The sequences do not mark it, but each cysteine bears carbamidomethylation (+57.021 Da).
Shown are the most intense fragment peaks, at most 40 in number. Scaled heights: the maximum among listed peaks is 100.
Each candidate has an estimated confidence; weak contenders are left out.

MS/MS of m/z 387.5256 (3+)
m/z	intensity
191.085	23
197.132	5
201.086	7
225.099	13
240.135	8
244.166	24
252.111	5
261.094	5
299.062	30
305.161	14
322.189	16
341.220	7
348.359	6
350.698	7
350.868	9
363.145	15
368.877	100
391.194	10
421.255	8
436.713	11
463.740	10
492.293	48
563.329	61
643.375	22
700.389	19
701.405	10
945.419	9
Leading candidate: SMQNHAAVFR
Estimated confidence: confident
Modified residues: none
Monoisotopic mass: 1159.5557 Da
Error: -0.6 ppm
From protein: Succinate dehydrogenase [ubiquinone] flavoprotein subunit, mitochondrial (SDHA, P31040)
Position in protein: 518-527
Organism: Homo sapiens
Explained peaks: 322.189 y2, 421.255 y3, 492.293 y4, 563.329 y5, 700.389 y6, 350.698 y6^2, 305.161 y2-NH3, 191.085 a2

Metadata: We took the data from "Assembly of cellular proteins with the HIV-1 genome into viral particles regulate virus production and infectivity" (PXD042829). Sample species: Homo sapiens. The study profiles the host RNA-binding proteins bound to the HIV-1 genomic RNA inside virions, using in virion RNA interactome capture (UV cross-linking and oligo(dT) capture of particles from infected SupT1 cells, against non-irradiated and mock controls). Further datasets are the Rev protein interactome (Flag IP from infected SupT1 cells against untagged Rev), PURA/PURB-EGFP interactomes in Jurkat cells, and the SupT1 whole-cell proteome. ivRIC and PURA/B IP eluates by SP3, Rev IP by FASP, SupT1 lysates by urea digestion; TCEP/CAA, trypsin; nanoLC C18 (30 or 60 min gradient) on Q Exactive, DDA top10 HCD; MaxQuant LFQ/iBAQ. Recorded for this sample: strain: Jurkat Flp-In T-REx; material: GFP-trap immunoprecipitate from cell lysate. Proteins were subjected to digestion with trypsin. Instrument for these spectra: Q Exactive. The peak lists were processed by MaxQuant, which moves fragments of known charge to their 1+ m/z.